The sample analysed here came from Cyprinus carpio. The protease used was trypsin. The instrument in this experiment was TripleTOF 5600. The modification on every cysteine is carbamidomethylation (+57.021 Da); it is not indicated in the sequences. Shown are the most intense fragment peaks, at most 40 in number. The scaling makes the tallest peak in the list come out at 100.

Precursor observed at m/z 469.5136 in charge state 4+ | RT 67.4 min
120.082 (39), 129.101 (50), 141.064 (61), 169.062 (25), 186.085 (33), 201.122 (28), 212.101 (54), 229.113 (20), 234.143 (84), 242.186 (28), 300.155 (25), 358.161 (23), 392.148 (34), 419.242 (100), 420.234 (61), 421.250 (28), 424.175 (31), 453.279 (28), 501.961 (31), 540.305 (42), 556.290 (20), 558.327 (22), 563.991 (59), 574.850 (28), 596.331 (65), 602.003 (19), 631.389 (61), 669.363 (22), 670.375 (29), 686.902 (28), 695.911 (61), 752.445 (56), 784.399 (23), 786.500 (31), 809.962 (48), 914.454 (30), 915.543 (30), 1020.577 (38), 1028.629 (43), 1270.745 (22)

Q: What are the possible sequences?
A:
- ANADLELKIRQFLESK (confident, 99%)

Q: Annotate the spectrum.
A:
120.08,imm F
129.10,y1-H2O
169.06,b2-NH3
186.09,b2
234.14,y2
242.19,internal-LK
300.16,internal-ADL
358.16,internal-DLE
501.96,y12 3+
540.31,y13 3+
563.99,y14 3+
574.85,y9 2+
602.00,y15 3+
631.39,y10 2+
686.90,y11-H2O 2+
695.91,y11 2+
752.45,y12 2+
809.96,y13 2+
1020.58,y8

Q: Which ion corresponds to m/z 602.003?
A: Identity of m/z 602.003: y15 3+ - the last 15 residues (NADLELKIRQFLESK), charge 3+.

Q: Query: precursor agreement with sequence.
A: Theoretical m/z 469.5138; mass error -0.5 ppm.

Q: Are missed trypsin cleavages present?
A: After K8 and R10; 2 in total.

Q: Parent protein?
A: Keratin 91 (LOC109112079, A0A8C1M4Z8), residues 132 to 147 (shared; other genes: 14).